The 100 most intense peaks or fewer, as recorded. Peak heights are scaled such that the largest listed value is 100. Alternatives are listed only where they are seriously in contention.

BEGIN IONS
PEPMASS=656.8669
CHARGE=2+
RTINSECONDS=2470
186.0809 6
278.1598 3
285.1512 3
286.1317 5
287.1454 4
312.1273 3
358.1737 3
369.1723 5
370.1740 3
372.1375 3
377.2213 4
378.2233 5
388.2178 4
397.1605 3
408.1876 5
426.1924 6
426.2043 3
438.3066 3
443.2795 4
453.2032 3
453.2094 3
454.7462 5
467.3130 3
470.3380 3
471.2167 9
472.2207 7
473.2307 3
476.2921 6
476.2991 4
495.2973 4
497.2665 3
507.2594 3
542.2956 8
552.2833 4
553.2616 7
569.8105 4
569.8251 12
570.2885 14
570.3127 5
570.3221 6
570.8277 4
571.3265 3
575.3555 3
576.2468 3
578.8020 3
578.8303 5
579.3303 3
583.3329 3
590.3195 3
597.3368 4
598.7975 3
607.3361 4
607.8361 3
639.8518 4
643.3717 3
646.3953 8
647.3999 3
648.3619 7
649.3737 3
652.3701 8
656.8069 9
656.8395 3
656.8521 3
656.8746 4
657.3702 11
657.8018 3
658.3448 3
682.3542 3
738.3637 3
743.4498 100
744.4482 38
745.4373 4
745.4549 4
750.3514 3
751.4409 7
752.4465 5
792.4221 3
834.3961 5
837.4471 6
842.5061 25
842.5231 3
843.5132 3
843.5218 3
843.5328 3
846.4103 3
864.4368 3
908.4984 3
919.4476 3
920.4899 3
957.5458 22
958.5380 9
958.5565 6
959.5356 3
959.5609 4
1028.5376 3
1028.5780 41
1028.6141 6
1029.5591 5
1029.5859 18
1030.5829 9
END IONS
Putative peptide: VGQADVPAVVVMK (prob. 0.99)
Molecular formula: C58H101N15O17S
Theoretical neutral mass: 1311.7221 Da
Mass error: -2.1 ppm
Protein's organism: Candidatus Lokiarchaeum
Residues whose order the peaks leave open: V11-K13
Peak annotations: y3 377.22, y4 476.29, y5 575.36, y6 646.40, y7 743.45, y8 842.52, y9 957.55, y10 1028.58, y11++ 578.83, y12++ 607.34, b3 285.15, b5 471.22, b6 570.29, b8 738.36, b9 837.45, y11-H2O++ 569.83, y11-NH3++ 570.31, b5-H2O 453.21, b6-H2O 552.28, b6-NH3 553.26, a6 542.30, prec-NH3++ 648.36, y11-H2O++ M+1 570.32, y11-H2O++ M+2 570.83, y11-H2O++ M+3 571.33, y11++ M+1 579.33, y12++ M+1 607.84, y6 M+1 647.40, y7 M+1 744.45, y7 M+2 745.45, y8 M+1 843.52, y8 M+1 843.53, y9 M+1 958.56, y9 M+2 959.56, y10 M+1 1029.59, y10 M+2 1030.58

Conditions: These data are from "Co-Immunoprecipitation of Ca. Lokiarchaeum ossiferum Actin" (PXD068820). organism=Candidatus Lokiarchaeum ossiferum. The sample: material: formaldehyde-crosslinked cell lysate; treatment: anti-Lokiactin antibody pull-down; extract: immunoprecipitation, on-bead digest. Cleaved with trypsin. Source instrument: timsTOF HT.